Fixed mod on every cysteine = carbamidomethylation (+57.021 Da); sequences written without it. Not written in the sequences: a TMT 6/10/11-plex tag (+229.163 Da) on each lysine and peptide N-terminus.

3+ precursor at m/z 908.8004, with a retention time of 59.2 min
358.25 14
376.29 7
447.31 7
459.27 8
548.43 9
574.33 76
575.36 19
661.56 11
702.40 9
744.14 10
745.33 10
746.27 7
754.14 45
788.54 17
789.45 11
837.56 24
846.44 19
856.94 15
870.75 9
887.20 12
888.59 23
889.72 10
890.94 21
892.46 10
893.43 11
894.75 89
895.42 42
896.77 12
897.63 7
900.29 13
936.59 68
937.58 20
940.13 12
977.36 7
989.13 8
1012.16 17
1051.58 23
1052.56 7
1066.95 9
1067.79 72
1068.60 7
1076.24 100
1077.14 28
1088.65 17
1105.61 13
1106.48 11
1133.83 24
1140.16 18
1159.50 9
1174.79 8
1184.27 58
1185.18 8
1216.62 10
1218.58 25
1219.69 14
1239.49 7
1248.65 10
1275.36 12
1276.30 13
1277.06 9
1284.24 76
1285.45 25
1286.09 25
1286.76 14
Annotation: 376.29 y1, 447.31 y2, 548.43 y3, 661.56 y4, 936.59 y7, 1051.58 y8, 754.14 y12²⁺, 940.13 y15²⁺, 1012.16 y17²⁺, 1076.24 y18²⁺, 1133.83 y19²⁺, 1184.27 y20²⁺, 358.25 b1, 459.27 b2, 574.33 b3, 702.40 b4, 846.44 b6, 977.36 b7, 1105.61 b8, 1218.58 b9, 837.56 b13²⁺, 894.75 b14²⁺, 989.13 b16²⁺, 575.36 b3 13C, 937.58 y7 13C, 1052.56 y8 13C, 1219.69 b9 13C
Rank 1: QTDQGSMQIPSRDDSTSLTAK - high
Formula: C106[13C]8H192N30[15N]2O42S | Calculated monoisotopic mass: 2723.3802 Da | Protein: Myomegalin (PDE4DIP, Q5VU43) | Order taken from the database: G5-S6, P10-D13, S15-T16

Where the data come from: The sample analysed here came from Homo sapiens. Proteins were proteolysed with trypsin. Which instrument and fragmentation? Orbitrap Fusion Lumos and CID. Low-resolution MS/MS; allow 0.5 m/z on fragment masses.